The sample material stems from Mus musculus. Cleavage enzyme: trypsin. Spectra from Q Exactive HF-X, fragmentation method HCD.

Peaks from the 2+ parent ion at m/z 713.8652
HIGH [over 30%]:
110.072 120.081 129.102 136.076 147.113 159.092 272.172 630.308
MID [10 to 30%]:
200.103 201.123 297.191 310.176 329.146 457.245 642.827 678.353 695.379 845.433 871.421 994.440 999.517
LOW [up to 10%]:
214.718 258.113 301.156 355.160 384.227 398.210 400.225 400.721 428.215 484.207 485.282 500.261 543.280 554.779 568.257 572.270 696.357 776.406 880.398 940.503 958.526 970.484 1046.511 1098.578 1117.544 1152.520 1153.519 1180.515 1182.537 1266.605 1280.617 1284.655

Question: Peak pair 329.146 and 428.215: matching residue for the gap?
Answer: Difference 99.069, in line with valine (V) (residue mass 99.068).

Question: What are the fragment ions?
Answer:
- 129.102: y1-H2O
- 136.076: imm Y
- 120.081: imm F
- 147.113: y1
- 329.146: b4
- 871.421: y7
- 310.176: y2
- 999.517: y8
- 200.103: b3
- 642.827: y11++
- 457.245: y3
- 678.353: y12++
- 970.484: b10
- 572.270: y4
- 1098.578: y9
- 500.261: y8++
- 428.215: b5
- 1117.544: b11
- 1280.617: b12
- 1284.655: y11

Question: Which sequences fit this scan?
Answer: AAGEVKALDDFYK (prob. 99%)
Looks chimeric with: SLRDMGYGNWISKPQEEK/3 at m/z 713.35, with b2 201.123, y5 630.308, y7 845.433, b8 880.398, y8 958.526, b9 994.440, b10 1180.515